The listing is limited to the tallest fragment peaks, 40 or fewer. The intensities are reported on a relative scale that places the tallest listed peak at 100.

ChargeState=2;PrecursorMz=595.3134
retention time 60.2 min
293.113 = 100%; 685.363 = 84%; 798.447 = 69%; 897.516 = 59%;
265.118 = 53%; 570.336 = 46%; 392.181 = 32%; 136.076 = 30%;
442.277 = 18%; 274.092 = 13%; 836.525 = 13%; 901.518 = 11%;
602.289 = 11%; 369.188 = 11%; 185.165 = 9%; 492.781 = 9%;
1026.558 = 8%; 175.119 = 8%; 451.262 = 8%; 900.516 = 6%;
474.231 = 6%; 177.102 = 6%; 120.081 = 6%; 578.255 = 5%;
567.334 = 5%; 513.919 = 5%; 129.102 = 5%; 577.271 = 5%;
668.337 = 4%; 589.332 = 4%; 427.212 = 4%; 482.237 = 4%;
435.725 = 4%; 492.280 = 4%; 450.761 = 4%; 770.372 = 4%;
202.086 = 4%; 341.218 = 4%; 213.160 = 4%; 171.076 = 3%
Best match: YEVIDQGPIR - 99%
PTMs: none
Monoisotopic mass: 1188.6139 Da
Error: -1.4 ppm
Explained intensity: 76%
Bonds covered: 7 of 9
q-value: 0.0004
Organism: Homo sapiens
Measured neutral mass: 1188.612 Da
Specificity: one end was not made by the enzyme
Interpreted peaks: y(1) (175.119), y(4) (442.277), y(5) (570.336), y(6) (685.363), y(7) (798.447), y(8) (897.516), y(9) (1026.558), b(2) (293.113), b(3) (392.181), y(6)-17 (668.337), a(2) (265.118), int(VI-28) (185.165), int(VI) (213.160), Imm-Y (136.076)

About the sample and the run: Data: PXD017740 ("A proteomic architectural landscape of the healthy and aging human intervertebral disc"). The sample comes from Homo sapiens. Conditions of this sample: material: intervertebral disc; extract: 4M guanidine hydrochloride extract, tryptic peptides; fraction: high pH reversed-phase fraction 2. The protein sample was treated with trypsin for digestion. Instrument: Orbitrap Fusion Lumos, HCD.